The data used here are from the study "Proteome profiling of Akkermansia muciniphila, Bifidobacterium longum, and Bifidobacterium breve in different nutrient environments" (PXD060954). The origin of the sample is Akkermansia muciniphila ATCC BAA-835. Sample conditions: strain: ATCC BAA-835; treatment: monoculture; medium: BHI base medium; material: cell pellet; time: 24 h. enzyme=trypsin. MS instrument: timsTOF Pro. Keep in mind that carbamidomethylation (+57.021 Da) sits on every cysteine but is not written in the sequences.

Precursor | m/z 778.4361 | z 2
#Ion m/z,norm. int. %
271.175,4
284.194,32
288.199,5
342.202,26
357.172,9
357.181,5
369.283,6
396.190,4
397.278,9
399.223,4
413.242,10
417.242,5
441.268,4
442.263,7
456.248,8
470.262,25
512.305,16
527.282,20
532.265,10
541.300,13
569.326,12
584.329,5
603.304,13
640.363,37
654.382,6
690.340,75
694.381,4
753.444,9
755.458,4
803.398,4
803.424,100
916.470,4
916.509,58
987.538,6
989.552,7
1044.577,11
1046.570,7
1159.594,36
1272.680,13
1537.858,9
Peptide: VAILDGAILSADEIR
Chance of being right: 99%
Formula: C68H118N18O23 | Monoisotopic mass: 1554.8617 Da | Matched intensity: 76% | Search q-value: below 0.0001 | Observed mass: 1554.858 Da
Identified fragments: 803.424 = y7, 690.340 = y6, 916.509 = y8, 640.363 = b7, 1159.594 = y11, 284.194 = b3, 342.202 = internal-ILD, 512.305 = b5, 1272.680 = y12, 603.304 = y5, 569.326 = b6, 532.265 = y4, 753.444 = b8, 357.172 = internal-LDGA, 397.278 = b4, 987.538 = y9, 369.283 = a4, 288.199 = y2, 417.242 = y3, 399.223 = internal-ILDG, 271.175 = y2-NH3